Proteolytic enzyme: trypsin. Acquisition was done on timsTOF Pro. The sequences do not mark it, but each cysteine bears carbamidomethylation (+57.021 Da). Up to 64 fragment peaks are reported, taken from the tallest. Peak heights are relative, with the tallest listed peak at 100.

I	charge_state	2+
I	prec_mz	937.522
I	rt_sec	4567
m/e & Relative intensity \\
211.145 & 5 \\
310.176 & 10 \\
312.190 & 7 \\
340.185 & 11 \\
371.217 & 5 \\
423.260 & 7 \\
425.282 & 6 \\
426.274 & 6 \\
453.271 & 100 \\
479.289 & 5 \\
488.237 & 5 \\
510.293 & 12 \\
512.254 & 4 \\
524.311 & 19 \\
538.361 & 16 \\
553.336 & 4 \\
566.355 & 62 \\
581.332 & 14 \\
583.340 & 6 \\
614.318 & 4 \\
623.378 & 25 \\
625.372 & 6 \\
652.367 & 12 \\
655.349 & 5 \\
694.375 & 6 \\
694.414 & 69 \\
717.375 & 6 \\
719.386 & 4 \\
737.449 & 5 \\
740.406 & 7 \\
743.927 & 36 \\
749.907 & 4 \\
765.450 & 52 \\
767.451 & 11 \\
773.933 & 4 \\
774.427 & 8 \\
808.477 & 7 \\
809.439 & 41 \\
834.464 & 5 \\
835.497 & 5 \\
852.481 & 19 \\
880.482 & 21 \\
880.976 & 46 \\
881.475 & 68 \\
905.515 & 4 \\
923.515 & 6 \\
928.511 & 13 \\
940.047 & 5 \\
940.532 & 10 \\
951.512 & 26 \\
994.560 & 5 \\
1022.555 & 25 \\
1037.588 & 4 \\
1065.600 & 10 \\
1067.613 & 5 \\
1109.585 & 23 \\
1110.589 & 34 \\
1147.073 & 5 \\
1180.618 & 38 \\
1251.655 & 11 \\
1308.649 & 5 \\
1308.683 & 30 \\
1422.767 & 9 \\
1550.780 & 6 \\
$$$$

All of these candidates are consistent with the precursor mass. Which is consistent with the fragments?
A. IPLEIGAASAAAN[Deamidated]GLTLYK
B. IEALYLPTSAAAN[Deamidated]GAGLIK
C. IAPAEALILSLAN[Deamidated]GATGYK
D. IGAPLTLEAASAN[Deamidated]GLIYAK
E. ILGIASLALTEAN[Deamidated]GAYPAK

(A)
Per candidate, the matched b and y ions number 23 for A, 1 for B, 2 for C, 4 for D and 1 for E.

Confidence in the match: very high, 98%
Fragment matches: y2 = 310.18 | y3 = 423.26 | y4 = 524.31 | y7 = 809.44 | y8 = 880.48 | y9 = 951.51 | y10 = 1022.56 | y11 = 1109.59 | y13 = 1251.66 | y14 = 1308.68 | y16 = 1550.78 | y18²⁺ = 880.98 | b2 = 211.15 | b4 = 453.27 | b5 = 566.36 | b6 = 623.38 | b7 = 694.41 | b8 = 765.45 | b9 = 852.48 | b10 = 923.52 | b11 = 994.56 | b12 = 1065.60 | b13 = 1180.62 | b9-H2O = 834.46 | b10-H2O = 905.52 | a5 = 538.36 | precursor-H2O²⁺ = 928.51 | internal PLE = 340.19 | internal PLEIG = 510.29 | internal PLEIGA = 581.33 | y18²⁺+i = 881.48